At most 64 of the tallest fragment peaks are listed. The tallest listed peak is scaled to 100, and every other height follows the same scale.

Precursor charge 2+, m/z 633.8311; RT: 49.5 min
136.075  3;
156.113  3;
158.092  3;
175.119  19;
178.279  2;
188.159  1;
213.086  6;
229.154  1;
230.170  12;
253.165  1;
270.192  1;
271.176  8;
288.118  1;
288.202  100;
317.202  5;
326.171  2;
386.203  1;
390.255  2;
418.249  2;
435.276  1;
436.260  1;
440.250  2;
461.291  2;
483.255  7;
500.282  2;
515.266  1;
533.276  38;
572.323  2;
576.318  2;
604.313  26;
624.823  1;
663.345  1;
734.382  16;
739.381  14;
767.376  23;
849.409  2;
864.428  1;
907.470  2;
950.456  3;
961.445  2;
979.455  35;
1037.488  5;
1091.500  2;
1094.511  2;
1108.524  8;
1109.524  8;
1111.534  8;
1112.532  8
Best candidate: [+229.1629]-STDAYPDLR
Assignment confidence: 0.99
Elemental formula: C52[13C]4H88N13[15N]O19; Calculated monoisotopic mass: 1265.6455 Da; Precursor mass error: +1.7 ppm; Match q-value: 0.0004; Cleavage: one end was not made by the enzyme; Order not fixed by the main ion series: none
Labelled peaks:
ion	m/z
immonium Y	136.075
y1-17	158.092
y1	175.119
int(PD)	213.086
whole tag	230.170
y2-18	270.192
y2-17	271.176
int(TDA)	288.118
y2	288.202
b1	317.202
int(PDL)	326.171
y3-17	386.203
a2	390.255
b2	418.249
y4-17	483.255
y4	500.282
b3-18	515.266
b3	533.276
a4	576.318
b4	604.313
prec-18^2	624.823
y5	663.345
y6	734.382
a5	739.381
b5	767.376
y7	849.409
b6	864.428
y8	950.456
b7-18	961.445
b7	979.455

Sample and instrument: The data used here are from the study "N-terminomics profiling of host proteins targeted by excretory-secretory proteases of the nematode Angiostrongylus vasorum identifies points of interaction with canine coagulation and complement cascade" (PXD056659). Organisms in this study: Canis lupus familiaris and Angiostrongylus vasorum. ProteoMiner enrichment, reduction/alkylation, TMT10plex N-terminal labelling, pooling, trypsin digestion, HPG-ALD polymer negative selection (TAILS), C18 cleanup; nanoLC C18 Orbitrap Fusion Lumos DDA, HCD, positive mode. Recorded for this sample: material: serum; health: healthy; tmt channels: Angiostrongylus vasorum ESP-treated and PBS control, 5 dogs each; extract: post-polymer N-terminal peptides (TAILS). The enzyme used for digestion was trypsin. The measurements used Orbitrap Fusion Lumos as the mass spectrometer and HCD for fragmentation.